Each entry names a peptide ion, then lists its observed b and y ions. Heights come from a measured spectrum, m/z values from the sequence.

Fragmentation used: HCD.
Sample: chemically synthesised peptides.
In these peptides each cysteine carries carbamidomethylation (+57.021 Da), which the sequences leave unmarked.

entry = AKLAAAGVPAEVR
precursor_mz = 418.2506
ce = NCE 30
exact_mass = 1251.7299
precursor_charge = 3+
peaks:
869.484;1% <y9>
798.447;1% <y8>
727.410;1% <y7>
682.425;5% <b8>
670.388;1% <y6>
583.356;27% <b7>
571.320;79% <y5>
526.335;2% <b6>
490.282;1% <b11^2>
474.267;34% <y4>
455.298;4% <b5>
403.230;13% <y3>
384.261;1% <b4>
335.698;1% <y6^2>
313.223;2% <b3>
292.182;1% <b7^2>
286.164;100% <y5^2>
274.187;21% <y2>
263.671;1% <b6^2>
237.637;1% <y4^2>
200.139;3% <b2>
175.119;8% <y1>

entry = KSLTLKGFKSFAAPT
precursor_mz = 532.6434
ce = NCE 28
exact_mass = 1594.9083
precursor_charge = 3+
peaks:
1090.662;1% <b10>
1053.573;1% <y10>
1003.630;1% <b9>
925.478;1% <y9>
875.535;1% <b8>
868.456;1% <y8>
738.932;1% <b14^2>
734.414;2% <y14^2>
728.466;1% <b7>
721.388;1% <y7>
690.898;41% <y13^2>
690.406;56% <b13^2>
671.445;2% <b6>
654.887;6% <b12^2>
634.356;1% <y12^2>
619.369;1% <b11^2>
583.832;1% <y11^2>
545.835;1% <b10^2>
543.350;3% <b5>
502.319;1% <b9^2>
438.271;1% <b8^2>
430.266;1% <b4>
364.737;1% <b7^2>
336.226;1% <b6^2>
329.218;1% <b3>
288.155;4% <y3>
217.118;100% <y2>
216.134;2% <b2>
120.066;1% <y1>

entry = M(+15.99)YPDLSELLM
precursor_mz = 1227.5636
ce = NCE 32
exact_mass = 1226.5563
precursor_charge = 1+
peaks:
917.465;29% <y8>
852.344;23% <b7>
723.302;24% <b6>
636.270;52% <b5>
523.186;75% <b4>
408.159;17% <b3>
311.106;100% <b2>

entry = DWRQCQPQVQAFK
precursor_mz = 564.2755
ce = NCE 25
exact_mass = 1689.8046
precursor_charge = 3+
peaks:
874.362;33% <b6>
817.457;100% <y7>
746.304;15% <b5>
720.404;10% <y6>
699.323;3% <b11^2>
695.356;21% <y11^2>
599.775;6% <b9^2>
592.345;26% <y5>
586.273;13% <b4>
550.241;6% <b8^2>
493.277;12% <y4>
486.211;6% <b7^2>
473.261;1% <y8^2>
458.215;6% <b3>
437.685;38% <b6^2>
409.232;71% <y7^2>
373.656;17% <b5^2>
365.218;6% <y3>
302.114;12% <b2>
296.676;2% <y5^2>
294.181;4% <y2>
293.640;3% <b4^2>
147.113;13% <y1>

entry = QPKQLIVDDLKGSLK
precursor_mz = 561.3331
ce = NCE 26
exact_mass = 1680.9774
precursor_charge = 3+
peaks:
974.552;100% <y9>
875.483;83% <y8>
768.443;8% <b14^2>
760.456;36% <y7>
728.940;32% <y13^2>
708.440;6% <b6>
645.429;19% <y6>
600.864;17% <y11^2>
595.356;8% <b5>
544.322;22% <y10^2>
532.345;28% <y5>
519.285;9% <b9^2>
487.779;62% <y9^2>
438.245;31% <y8^2>
404.258;35% <b7^2>
404.250;35% <y4>
380.732;45% <y7^2>
354.724;5% <b6^2>
323.218;96% <y6^2>
298.182;5% <b5^2>
266.676;8% <y5^2>
260.197;18% <y2>
226.119;7% <b2>
147.113;91% <y1>

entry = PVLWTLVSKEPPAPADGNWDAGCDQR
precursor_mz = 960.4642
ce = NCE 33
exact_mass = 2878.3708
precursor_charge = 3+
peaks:
1855.766;2% <y17>
1726.724;17% <y16>
1629.671;6% <y15>
1532.618;5% <y14>
1461.581;30% <y13>
1418.804;2% <b13>
1364.528;6% <y12>
1342.132;2% <y24^2>
1293.491;12% <y11>
1285.590;4% <y23^2>
1192.550;3% <y22^2>
1178.464;30% <y10>
1153.662;11% <b10>
1142.027;2% <y21^2>
1121.443;5% <y9>
1085.484;2% <y20^2>
1035.950;4% <y19^2>
1024.619;3% <b9>
1007.400;14% <y8>
992.434;2% <y18^2>
863.866;61% <y16^2>
821.321;25% <y7>
815.339;4% <y15^2>
809.492;8% <b7>
731.294;25% <y13^2>
710.424;13% <b6>
706.294;52% <y6>
635.257;19% <y5>
625.861;2% <b11^2>
597.340;14% <b5>
578.235;3% <y4>
496.292;18% <b4>
418.204;3% <y3>
310.213;66% <b3>
303.178;71% <y2>
197.128;100% <b2>
175.119;10% <y1>

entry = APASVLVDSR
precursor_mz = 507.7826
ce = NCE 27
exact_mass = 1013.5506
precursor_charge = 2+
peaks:
943.521;4% <y9>
846.468;50% <y8>
775.431;37% <y7>
753.414;9% <b8>
688.399;22% <y6>
638.387;3% <b7>
589.330;57% <y5>
539.319;7% <b6>
476.246;23% <y4>
472.264;100% <y9^2>
426.235;15% <b5>
377.178;10% <y3>
327.166;12% <b4>
262.151;44% <y2>
240.134;26% <b3>
175.119;5% <y1>
169.097;39% <b2>

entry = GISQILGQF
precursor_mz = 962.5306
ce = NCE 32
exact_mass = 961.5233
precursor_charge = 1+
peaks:
797.452;2% <b8>
705.393;1% <y6>
669.393;5% <b7>
612.372;14% <b6>
577.334;11% <y5>
499.287;86% <b5>
464.250;40% <y4>
386.203;100% <b4>
351.166;27% <y3>
294.145;19% <y2>
258.145;23% <b3>
171.113;58% <b2>
166.086;2% <y1>

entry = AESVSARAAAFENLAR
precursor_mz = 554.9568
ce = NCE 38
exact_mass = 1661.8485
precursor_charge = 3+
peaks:
962.505;10% <y9>
914.469;2% <b10>
891.468;7% <y8>
843.432;2% <b9>
820.431;8% <y7>
796.413;9% <y15^2>
749.394;9% <y6>
731.892;100% <y14^2>
701.358;1% <b7>
688.376;17% <y13^2>
638.841;41% <y12^2>
602.326;10% <y5>
595.325;7% <y11^2>
559.807;3% <y10^2>
473.283;15% <y4>
359.240;3% <y3>
288.119;6% <b3>
246.156;4% <y2>
201.087;26% <b2>
175.119;26% <y1>

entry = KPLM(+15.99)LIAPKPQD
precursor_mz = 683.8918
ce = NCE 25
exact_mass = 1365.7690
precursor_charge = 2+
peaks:
1238.681;4% <y11>
1141.629;4% <y10>
1028.544;4% <y9>
1008.627;37% <b9>
881.509;5% <y8>
880.532;2% <b8>
783.480;27% <b7>
768.425;8% <y7>
712.443;14% <b6>
655.341;17% <y6>
619.844;15% <y11^2>
617.373;13% <b11^2>
599.359;5% <b5>
584.304;20% <y5>
553.344;7% <b10^2>
514.776;1% <y9^2>
487.251;2% <y4>
486.274;2% <b4>
359.156;100% <y3>
339.239;5% <b3>
262.103;4% <y2>
226.155;11% <b2>
134.045;1% <y1>

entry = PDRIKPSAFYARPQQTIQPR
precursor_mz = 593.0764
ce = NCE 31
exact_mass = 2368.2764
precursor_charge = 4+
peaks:
967.532;4% <y8>
880.466;18% <y15^2>
865.489;5% <b8>
831.939;34% <y14^2>
814.439;3% <b14^2>
788.423;44% <y13^2>
758.082;4% <y19^3>
752.905;85% <y12^2>
742.421;3% <y6>
732.396;4% <b19^3>
679.370;100% <y11^2>
657.358;3% <b17^3>
623.833;2% <b11^2>
619.664;5% <b16^3>
614.362;10% <y5>
610.367;51% <b5>
597.839;60% <y10^2>
588.314;14% <b10^2>
587.313;39% <y15^3>
585.981;3% <b15^3>
562.320;5% <y9^2>
543.295;3% <b14^3>
513.314;12% <y4>
506.782;24% <b9^2>
502.272;3% <y12^3>
484.270;7% <y8^2>
482.272;5% <b4>
468.258;3% <b12^3>
453.249;3% <y11^3>
433.248;33% <b8^2>
400.230;6% <y3>
397.730;14% <b7^2>
369.188;8% <b3>
354.214;23% <b6^2>
305.687;19% <b5^2>
272.172;8% <y2>
213.087;3% <b2>
175.119;8% <y1>

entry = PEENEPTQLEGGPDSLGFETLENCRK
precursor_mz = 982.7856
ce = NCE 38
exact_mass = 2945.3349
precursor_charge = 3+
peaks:
1779.833;14% <y16>
1665.790;9% <y14>
1453.710;27% <y12>
1366.678;18% <y11>
1253.594;100% <y10>
1196.573;22% <y9>
1167.516;8% <b10>
1049.504;47% <y8>
1038.474;5% <b9>
925.390;16% <b8>
920.462;56% <y7>
833.399;11% <y14^2>
819.414;30% <y6>
797.331;8% <b7>
727.359;7% <y12^2>
706.330;37% <y5>
696.284;7% <b6>
627.301;11% <y10^2>
599.231;53% <b5>
577.287;43% <y4>
525.256;11% <y8^2>
470.188;26% <b4>
463.245;14% <y3>
356.145;46% <b3>
303.214;9% <y2>
227.103;57% <b2>
147.113;10% <y1>

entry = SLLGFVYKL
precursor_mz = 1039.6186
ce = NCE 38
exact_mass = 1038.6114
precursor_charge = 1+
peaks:
518.297;16% <b5>
423.260;16% <y3>
371.229;54% <b4>
314.207;35% <b3>
260.197;62% <y2>
201.123;100% <b2>

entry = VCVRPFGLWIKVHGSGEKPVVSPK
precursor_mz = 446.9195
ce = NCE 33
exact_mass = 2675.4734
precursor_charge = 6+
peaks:
1084.600;16% <y11>
1027.578;6% <y10>
929.503;14% <b8>
816.419;12% <b7>
781.457;12% <y15^2>
724.915;29% <y14^2>
678.884;5% <b11^2>
660.867;30% <y13^2>
626.387;85% <y6>
612.329;9% <b5>
611.333;43% <y12^2>
583.333;23% <y16^3>
542.803;21% <y11^2>
529.334;19% <y5>
521.307;15% <y15^3>
514.293;12% <y10^2>
483.612;16% <y14^3>
470.777;8% <y9^2>
440.914;8% <y13^3>
430.266;47% <y4>
407.891;6% <y12^3>
377.745;8% <y7^2>
359.175;15% <b3>
331.198;59% <y3>
313.697;61% <y6^2>
260.106;15% <b2>
258.142;6% <b4^2>
244.166;100% <y2>
147.113;33% <y1>